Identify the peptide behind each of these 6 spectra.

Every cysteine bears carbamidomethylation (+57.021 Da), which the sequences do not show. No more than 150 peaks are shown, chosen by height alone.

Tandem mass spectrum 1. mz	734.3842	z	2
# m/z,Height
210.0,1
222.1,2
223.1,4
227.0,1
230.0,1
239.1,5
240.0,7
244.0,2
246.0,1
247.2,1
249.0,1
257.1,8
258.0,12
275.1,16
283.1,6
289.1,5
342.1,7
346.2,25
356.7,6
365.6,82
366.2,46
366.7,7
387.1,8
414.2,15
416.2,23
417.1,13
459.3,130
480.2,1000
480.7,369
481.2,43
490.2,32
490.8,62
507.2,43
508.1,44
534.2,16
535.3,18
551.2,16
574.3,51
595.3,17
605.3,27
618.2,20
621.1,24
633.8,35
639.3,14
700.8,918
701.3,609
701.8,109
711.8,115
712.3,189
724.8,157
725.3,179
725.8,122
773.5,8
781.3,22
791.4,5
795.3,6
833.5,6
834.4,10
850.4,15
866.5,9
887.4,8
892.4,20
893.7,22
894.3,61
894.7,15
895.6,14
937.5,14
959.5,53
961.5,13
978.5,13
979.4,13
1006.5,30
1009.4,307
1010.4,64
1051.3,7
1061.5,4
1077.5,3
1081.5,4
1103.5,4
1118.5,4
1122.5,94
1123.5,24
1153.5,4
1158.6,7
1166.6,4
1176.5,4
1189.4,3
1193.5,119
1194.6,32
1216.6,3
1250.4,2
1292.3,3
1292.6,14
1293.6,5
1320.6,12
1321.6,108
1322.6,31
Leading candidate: FANREYLDLAQK
P(correct): 99%
Lower-ranked matches: none
Cleavages seen: 8 of 11
Measured neutral mass: 1466.754 Da
Fragment ions: 346.2 y3+ | 459.3 y4+ | 490.2 y8++ | 574.3 y5+ | 618.2 b5+ | 725.3 precursor-H2O++ | 781.3 b6+ | 894.3 b7+ | 1009.4 b8+ | 1010.4 b8+ iso1 | 1122.5 b9+ | 1123.5 b9+ iso1 | 1193.5 b10+ | 1194.6 b10+ iso1 | 1321.6 b11+ | 1322.6 b11+ iso1

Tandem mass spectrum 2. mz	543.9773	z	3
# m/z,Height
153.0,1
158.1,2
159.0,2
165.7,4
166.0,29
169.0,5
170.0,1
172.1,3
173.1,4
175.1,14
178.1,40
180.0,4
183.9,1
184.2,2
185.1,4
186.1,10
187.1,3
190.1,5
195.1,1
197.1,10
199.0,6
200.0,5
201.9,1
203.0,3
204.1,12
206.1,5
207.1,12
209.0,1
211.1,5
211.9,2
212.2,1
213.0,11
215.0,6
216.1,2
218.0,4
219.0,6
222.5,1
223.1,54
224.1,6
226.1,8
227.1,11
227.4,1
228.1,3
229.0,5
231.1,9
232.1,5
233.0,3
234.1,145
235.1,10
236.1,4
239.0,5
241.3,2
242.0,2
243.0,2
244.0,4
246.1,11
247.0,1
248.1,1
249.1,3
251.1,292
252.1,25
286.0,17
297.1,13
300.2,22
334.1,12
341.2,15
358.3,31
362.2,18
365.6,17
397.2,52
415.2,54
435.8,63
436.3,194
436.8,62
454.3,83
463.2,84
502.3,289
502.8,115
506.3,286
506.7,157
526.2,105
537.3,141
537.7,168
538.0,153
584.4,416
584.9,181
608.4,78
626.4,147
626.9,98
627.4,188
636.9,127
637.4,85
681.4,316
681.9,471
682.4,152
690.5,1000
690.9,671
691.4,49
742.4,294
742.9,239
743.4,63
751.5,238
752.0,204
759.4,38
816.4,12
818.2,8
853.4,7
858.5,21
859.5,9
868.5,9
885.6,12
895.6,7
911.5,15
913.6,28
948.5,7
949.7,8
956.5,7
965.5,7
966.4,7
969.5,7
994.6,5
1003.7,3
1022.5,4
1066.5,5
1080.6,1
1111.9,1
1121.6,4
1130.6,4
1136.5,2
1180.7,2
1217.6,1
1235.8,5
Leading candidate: IHPDRIRDVIGPGGK
P(correct): 99%
Lower-ranked matches: none
Cleavages seen: 6 of 14
Measured neutral mass: 1628.910 Da
Fragment ions: 223.1 a2+ | 251.1 b2+ | 358.3 y4+ | 397.2 y5-H2O+ | 415.2 y5+ | 435.8 b7-H2O++ | 463.2 b4+ | 502.3 b8++ | 506.3 y10++ | 538.0 precursor-H2O+++ | 584.4 y11++ | 608.4 b10++ | 627.4 y7+ | 636.9 b11++ | 681.4 y13-H2O++ | 690.5 y13++ | 742.4 y8+ or b14++

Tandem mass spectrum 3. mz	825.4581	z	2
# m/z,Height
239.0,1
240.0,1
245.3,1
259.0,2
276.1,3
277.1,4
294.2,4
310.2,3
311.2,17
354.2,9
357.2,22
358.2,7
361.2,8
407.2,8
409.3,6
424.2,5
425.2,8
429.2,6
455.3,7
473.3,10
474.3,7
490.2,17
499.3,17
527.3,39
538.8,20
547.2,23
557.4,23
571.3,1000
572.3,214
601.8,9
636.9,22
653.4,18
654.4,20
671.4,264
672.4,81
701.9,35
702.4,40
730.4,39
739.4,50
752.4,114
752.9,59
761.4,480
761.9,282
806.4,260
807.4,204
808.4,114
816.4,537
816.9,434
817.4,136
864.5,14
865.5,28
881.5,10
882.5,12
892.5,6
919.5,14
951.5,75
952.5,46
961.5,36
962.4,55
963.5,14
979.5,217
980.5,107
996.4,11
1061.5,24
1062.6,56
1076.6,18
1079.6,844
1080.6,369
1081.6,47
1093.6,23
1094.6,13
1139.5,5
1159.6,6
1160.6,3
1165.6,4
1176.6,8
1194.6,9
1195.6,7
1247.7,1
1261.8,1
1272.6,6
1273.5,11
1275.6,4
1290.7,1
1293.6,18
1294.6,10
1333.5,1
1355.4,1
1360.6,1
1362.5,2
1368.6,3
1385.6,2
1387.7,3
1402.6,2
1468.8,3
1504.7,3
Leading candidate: TVRVDHRDNPVLTK
P(correct): 99%
Lower-ranked matches: none
Cleavages seen: 6 of 13
Measured neutral mass: 1648.902 Da
Fragment ions: 357.2 b3+ | 358.2 b3+ iso1 | 557.4 y5+ | 571.3 b5+ | 572.3 b5+ iso1 | 654.4 y6-NH3+ | 671.4 y6+ | 672.4 y6+ iso1 | 701.9 b12++ | 752.4 b13++ | 816.4 precursor-H2O++ | 951.5 a8+ | 961.5 b8-H2O+ | 962.4 b8-NH3+ | 963.5 b8-NH3+ iso1 | 979.5 b8+ | 980.5 b8+ iso1 | 1061.5 y9-H2O+ | 1062.6 y9-NH3+ | 1079.6 y9+ | 1080.6 y9+ iso1 | 1093.6 b9+ | 1094.6 b9+ iso1

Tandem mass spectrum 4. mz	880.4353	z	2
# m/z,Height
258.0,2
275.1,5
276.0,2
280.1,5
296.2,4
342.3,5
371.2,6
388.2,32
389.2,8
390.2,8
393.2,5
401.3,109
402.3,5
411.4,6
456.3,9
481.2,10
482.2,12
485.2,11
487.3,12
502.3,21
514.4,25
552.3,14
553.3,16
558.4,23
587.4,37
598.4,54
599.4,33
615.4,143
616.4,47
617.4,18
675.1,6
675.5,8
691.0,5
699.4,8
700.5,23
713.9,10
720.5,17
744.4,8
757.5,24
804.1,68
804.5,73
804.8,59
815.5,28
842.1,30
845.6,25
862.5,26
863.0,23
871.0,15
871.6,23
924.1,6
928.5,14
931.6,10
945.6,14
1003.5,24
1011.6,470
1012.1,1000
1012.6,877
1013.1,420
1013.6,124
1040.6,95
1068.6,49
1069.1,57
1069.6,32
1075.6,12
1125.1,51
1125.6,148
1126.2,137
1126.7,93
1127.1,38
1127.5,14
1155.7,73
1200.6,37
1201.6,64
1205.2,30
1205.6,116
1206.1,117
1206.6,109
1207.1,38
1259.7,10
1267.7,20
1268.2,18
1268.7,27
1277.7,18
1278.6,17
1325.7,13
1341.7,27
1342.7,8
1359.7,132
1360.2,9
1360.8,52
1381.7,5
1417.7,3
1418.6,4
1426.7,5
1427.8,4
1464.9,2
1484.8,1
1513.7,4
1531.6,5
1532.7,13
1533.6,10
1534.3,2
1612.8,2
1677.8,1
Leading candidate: VFSTGIDPQDWIPER
P(correct): 90%
Lower-ranked matches: none
Cleavages seen: 8 of 14
Measured neutral mass: 1758.856 Da
Fragment ions: 401.3 y3+ | 402.3 y3+ iso1 | 514.4 y4+ | 587.4 b6-H2O+ | 700.5 y5+ | 757.5 y13++ | 815.5 y6+ | 871.6 precursor-H2O++ | 1040.6 y8+ | 1155.7 y9+ | 1268.7 y10+ | 1341.7 b12-H2O+ | 1359.7 b12+

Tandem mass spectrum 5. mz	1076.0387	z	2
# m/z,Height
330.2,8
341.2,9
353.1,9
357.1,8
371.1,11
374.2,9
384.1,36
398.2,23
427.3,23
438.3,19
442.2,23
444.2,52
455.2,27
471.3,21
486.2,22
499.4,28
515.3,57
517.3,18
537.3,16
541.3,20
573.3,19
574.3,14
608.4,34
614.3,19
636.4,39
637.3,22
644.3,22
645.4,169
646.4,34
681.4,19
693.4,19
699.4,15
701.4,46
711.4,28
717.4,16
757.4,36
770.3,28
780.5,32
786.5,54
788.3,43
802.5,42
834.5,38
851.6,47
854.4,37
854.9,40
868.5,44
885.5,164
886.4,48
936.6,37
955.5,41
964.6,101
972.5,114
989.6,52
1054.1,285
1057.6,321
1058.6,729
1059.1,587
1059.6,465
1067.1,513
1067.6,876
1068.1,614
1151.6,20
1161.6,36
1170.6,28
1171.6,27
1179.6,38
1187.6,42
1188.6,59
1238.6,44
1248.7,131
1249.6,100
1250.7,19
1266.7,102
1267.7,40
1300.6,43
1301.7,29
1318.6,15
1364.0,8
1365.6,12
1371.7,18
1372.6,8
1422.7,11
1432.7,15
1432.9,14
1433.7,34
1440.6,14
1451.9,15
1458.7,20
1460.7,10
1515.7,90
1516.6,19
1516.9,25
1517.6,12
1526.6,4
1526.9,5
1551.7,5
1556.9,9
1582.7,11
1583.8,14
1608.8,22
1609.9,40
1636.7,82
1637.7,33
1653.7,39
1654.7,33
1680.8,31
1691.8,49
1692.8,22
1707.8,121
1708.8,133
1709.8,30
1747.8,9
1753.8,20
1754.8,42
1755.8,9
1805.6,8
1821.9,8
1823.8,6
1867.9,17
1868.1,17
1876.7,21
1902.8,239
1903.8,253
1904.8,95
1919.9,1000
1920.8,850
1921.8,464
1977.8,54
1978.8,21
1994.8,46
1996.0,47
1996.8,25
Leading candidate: RQLTHGSAINTSPSWAPDGR
P(correct): 99%
Lower-ranked matches: none
Cleavages seen: 13 of 19
Measured neutral mass: 2150.063 Da
Fragment ions: 398.2 b3+ | 444.2 y4+ | 471.3 a4+ | 499.4 b4+ | 515.3 y5+ | 608.4 a5+ | 636.4 b5+ | 701.4 y6+ | 770.3 y7-H2O+ | 780.5 b7+ | 788.3 y7+ | 834.5 b8-NH3+ | 851.6 b8+ | 885.5 y8+ | 886.4 y8+ iso1 | 936.6 a9+ | 955.5 y9-NH3+ | 964.6 b9+ | 972.5 y9+ | 1067.1 precursor-H2O++ | 1161.6 b11-H2O+ | 1170.6 y11-NH3+ | 1179.6 b11+ | 1187.6 y11+ | 1238.6 a12+ | 1248.7 b12-H2O+ | 1266.7 b12+ | 1267.7 b12+ iso1 | 1300.6 y12+ | 1301.7 y12+ iso1 | 1433.7 b14-NH3+ | 1515.7 y15+ | 1516.6 y15+ iso1 | 1608.8 a15+ | 1636.7 b15+ | 1637.7 b15+ iso1 | 1707.8 b16+ | 1708.8 b16+ iso1 | 1753.8 y17+ | 1902.8 b18-NH3+ | 1903.8 b18-NH3+ iso1 | 1919.9 b18+ | 1920.8 b18+ iso1

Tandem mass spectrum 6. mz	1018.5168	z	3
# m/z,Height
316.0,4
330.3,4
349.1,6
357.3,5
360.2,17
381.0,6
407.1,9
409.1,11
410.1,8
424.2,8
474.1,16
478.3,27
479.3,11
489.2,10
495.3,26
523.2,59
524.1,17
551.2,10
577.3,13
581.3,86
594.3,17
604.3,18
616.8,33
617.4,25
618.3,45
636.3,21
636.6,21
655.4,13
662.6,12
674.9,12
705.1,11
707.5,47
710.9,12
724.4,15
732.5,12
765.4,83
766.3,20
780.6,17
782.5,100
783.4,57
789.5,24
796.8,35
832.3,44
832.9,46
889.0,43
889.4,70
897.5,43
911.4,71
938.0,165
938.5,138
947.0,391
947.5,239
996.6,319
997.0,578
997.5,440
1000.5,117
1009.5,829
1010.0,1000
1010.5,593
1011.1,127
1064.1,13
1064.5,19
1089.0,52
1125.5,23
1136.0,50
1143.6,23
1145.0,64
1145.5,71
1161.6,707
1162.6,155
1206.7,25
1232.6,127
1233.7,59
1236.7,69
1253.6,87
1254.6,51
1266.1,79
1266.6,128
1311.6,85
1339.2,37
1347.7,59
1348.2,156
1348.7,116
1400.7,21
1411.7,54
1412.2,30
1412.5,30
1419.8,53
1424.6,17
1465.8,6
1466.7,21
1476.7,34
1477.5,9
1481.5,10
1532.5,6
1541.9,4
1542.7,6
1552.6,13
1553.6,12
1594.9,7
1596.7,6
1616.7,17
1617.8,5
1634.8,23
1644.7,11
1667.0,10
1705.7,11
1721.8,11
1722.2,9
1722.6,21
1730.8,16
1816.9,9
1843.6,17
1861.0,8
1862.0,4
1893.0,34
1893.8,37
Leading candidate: ALAAGAHSVMVGGLLAGTDEAPGEIELYQGR
P(correct): 90%
Lower-ranked matches: none
Cleavages seen: 9 of 30
Measured neutral mass: 3052.529 Da
Fragment ions: 523.2 y4+ | 524.1 y4+ iso1 | 581.3 y10++ | 616.8 y11++ | 636.3 y5+ | 765.4 y6+ | 766.3 y6+ iso1 | 911.4 b20++ | 938.0 b21-H2O++ | 947.0 b21++ | 1143.6 y10-H2O+ | 1145.0 b25++ | 1161.6 y10+ | 1162.6 y10+ iso1 | 1232.6 y11+ | 1233.7 y11+ iso1 | 1266.6 b27++ | 1348.2 b28++ | 1348.7 b15+ | 1411.7 b29++ | 1419.8 b16+ | 1634.8 y15+ | 1893.0 b21+ | 1893.8 b21+ iso1

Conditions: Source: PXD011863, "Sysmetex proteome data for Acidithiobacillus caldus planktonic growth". The analysed material came from Acidithiobacillus caldus. Part of a biomining project studying planktonic and mineral-attached (biofilm) cells of acidophilic bacteria during chalcopyrite bioleaching, alone or in combinations and inoculation orders. This dataset holds proteomes of planktonic Acidithiobacillus caldus cells. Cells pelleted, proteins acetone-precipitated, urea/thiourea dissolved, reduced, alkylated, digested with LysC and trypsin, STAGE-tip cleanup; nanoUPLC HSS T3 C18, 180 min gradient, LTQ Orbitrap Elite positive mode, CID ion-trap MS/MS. Enzyme: trypsin. Acquisition was done on LTQ Orbitrap Elite. Fragment m/z values are accurate only to about 0.5.